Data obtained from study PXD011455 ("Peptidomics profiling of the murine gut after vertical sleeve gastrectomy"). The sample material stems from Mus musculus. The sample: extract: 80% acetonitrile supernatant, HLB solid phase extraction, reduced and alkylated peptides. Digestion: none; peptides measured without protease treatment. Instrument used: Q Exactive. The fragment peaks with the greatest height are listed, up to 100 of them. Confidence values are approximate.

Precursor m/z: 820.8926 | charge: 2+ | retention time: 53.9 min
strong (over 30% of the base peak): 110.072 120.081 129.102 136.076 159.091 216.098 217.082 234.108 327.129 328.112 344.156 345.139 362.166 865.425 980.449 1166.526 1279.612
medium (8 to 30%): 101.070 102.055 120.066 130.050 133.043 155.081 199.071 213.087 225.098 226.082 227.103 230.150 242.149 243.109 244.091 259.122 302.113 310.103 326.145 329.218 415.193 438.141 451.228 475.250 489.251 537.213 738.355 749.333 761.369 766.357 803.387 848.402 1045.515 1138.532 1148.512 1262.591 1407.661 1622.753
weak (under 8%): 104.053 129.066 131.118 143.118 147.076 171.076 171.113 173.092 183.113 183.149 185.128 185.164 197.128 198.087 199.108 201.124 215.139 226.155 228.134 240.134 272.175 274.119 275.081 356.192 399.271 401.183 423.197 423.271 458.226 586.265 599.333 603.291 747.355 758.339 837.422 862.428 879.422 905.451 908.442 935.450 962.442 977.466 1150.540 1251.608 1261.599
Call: TKVC[Carbamidomethyl]NYVDWIQNT
How sure: 0.99
Modified residues: carbamidomethylation on C4
Monoisotopic mass: 1639.7664 Da
Precursor mass error: +2.6 ppm
Explained intensity: 61%
Backbone bonds with an ion: 11 of 12
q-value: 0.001
Interpreted peaks: Imm-Q 101.070; y1-H2O 102.055; y1 120.066; Imm-C(cam) 133.043; Imm-Y 136.076; Imm-W 159.091; y2-H2O 216.098; y2-NH3 217.082; b2 230.150; y2 234.108; internal-IQ 242.149; internal-QN 243.109; internal-DW-CO 274.119; internal-C[Carbamidomethyl]N 275.081; internal-DW 302.113; b3 329.218; y3-H2O 344.156; y3-NH3 345.139; internal-IQN 356.192; y3 362.166; internal-VDW 401.183; internal-C[Carbamidomethyl]NY 438.141; y4-NH3 458.226; y4 475.250; b4 489.251; internal-VC[Carbamidomethyl]NY 537.213; b5-NH3 586.265; b5 603.291; a6 738.355; b6-NH3 749.333; y6-H2O 758.339; b6 766.357; a7 837.422; b7-NH3 848.402; b7 865.425; b8-H2O 962.442; b8 980.449; a9 1138.532; b9-H2O 1148.512; b9 1166.526; b10-H2O 1261.599; b10-NH3 1262.591; b10 1279.612; b11 1407.661